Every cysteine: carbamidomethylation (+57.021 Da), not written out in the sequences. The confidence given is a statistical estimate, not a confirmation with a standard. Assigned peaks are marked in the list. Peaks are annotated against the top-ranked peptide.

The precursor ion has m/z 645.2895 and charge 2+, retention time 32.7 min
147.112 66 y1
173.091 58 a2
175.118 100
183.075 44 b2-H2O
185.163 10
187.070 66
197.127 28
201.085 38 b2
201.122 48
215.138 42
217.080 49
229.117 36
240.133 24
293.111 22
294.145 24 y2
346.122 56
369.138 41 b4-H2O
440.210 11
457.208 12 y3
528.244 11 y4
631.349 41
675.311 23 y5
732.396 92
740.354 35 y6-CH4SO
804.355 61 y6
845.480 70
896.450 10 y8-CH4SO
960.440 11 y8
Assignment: EAEGVEFAYM[Oxidation]K
How sure: confident, 99%
Mods: oxidation on M10
Chemical formula: C57H84N12O20S
Theoretical neutral mass: 1288.5646 Da
Precursor mass error: -0.1 ppm
Share of listed intensity explained: 39%

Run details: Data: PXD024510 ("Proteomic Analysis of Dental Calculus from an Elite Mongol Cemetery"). Conditions of this sample: organism: Homo sapiens; material: dental calculus (archaeological); extract: SP3 protein extraction, trypsin digest. Cleavage enzyme: trypsin. For these measurements the instrument was Q Exactive.